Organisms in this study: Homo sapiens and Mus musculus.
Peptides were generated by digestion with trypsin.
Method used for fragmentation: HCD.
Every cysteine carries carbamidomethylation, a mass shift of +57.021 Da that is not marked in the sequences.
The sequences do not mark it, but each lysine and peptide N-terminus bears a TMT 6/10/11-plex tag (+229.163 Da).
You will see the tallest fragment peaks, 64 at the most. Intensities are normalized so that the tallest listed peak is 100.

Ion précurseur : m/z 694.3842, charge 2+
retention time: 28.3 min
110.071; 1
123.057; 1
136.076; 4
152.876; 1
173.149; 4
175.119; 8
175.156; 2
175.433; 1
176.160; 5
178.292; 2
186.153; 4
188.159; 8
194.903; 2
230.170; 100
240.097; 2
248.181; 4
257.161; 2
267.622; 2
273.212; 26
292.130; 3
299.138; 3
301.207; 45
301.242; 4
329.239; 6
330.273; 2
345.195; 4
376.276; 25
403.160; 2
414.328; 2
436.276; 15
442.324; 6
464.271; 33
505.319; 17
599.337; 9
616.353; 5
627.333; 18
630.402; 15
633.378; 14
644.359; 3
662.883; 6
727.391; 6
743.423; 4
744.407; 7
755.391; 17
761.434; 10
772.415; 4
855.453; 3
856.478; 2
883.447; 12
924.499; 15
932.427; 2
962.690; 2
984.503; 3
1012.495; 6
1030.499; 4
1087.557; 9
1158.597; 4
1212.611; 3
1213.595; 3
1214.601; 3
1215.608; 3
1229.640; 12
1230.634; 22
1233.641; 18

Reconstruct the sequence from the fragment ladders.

The uncharged mass of the precursor at m/z 694.3842 (2+) is 1386.754 Da.

y ions in order from the C-terminus, measured from water plus a proton (19.018):
y1 376.276: +357.258 = K(+229.16)
y2 505.319: +129.043 = E
y3 633.378: +128.059 = Q
y4 761.434: +128.056 = Q
y5 924.499: +163.065 = Y
y6 1087.557: +163.058 = Y
What is left from the last y ion to MH+: 300.20 = A with the terminal +229.16

In the b series, reading runs from the N-terminus and begins at a proton (1.007):
b1 301.207: +300.200 = A with the terminal +229.16
b2 464.271: +163.064 = Y
b3 627.333: +163.062 = Y
b4 755.391: +128.058 = Q
b5 883.447: +128.056 = Q
b6 1012.495: +129.048 = E
MH+ less water exceeds the last b ion by 357.26, corresponding to K(+229.16)

With a calculated mass of 1386.755 Da, AYYQQEK is the matched peptide.

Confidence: 0.99
Peaks accounted for: immonium Y (136.076); intact tag (230.170); a1 (273.212); YQ internal (292.130); b1 (301.207); y1 (376.276); a2 (436.276); b2 (464.271); y2 (505.319); a3 (599.337); y3-NH3 (616.353); b3 (627.333); y3 (633.378); y4-H2O (743.423); y4-NH3 (744.407); b4 (755.391); y4 (761.434); a5 (855.453); b5 (883.447); y5 (924.499); a6 (984.503); b6 (1012.495); y6 (1087.557)